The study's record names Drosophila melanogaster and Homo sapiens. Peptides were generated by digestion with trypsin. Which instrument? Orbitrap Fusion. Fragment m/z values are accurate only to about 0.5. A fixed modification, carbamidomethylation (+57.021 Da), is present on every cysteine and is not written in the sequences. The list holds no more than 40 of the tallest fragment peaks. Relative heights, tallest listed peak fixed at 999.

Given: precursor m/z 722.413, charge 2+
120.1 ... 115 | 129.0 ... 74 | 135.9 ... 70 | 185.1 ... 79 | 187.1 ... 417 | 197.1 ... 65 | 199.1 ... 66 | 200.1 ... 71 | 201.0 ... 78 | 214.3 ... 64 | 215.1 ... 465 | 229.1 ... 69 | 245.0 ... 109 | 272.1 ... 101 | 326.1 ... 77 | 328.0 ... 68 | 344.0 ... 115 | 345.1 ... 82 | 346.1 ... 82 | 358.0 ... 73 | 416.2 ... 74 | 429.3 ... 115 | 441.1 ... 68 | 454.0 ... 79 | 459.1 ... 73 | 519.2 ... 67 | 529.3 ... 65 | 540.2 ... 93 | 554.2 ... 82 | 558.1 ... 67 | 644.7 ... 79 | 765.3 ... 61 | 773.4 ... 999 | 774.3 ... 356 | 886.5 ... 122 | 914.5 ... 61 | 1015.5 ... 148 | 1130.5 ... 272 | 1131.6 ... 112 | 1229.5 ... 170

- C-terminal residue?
  Arginine (R).

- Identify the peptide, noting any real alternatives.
  TLVDEIPFLAVAR
Certainty: near certain
Alternative assignments: none in contention

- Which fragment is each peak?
  773.4: y7
215.1: b2
187.1: a2
774.3: y7 M+1
1130.5: y10
1229.5: y11
1015.5: y9
886.5: y8
429.3: b4
120.1: F immonium
1131.6: y10 M+1
540.2: b5-H2O
345.1: y3
416.2: y4
229.1: y2-NH3
328.0: y3-NH3
558.1: b5
197.1: b2-H2O
529.3: y5

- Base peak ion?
  m/z 773.4 corresponds to y7, i.e. the last 7 residues (PFLAVAR), charge 1+.

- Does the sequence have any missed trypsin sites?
  Zero missed sites.

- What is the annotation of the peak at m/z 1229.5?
  The peak at m/z 1229.5 is the ion y11, which here means the last 11 residues (VDEIPFLAVAR), charge 1+.